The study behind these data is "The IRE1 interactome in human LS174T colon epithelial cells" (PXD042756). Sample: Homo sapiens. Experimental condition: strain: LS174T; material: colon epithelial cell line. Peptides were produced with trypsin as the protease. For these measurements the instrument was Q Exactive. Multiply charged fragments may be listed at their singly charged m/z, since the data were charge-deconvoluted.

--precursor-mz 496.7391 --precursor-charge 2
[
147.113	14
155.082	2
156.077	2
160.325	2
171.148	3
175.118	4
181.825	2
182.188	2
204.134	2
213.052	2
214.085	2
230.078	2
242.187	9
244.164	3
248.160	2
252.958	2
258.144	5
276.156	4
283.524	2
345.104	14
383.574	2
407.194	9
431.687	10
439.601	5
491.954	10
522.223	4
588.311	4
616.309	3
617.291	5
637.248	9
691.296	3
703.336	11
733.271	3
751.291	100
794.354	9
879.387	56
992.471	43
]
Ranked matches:
* LKNDDMEK: 99%
Modified residues: none
Error: -0.8 ppm
Share of listed intensity explained: 77%
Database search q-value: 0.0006
From protein: Beta/gamma crystallin domain-containing protein 1 (CRYBG1, Q9Y4K1)
Species: Homo sapiens
Precursor neutral mass: 991.464 Da
Residues whose order the peaks leave open: none
Peak annotations: y1 at 147.113; internal-ND at 230.078; b2 at 242.187; y2-18 at 258.144; y2 at 276.156; internal-NDD at 345.104; y3 at 407.194; y7-17^2 at 431.687; y4 at 522.223; y5 at 637.248; y6 at 751.291; y7 at 879.387; parent at 992.471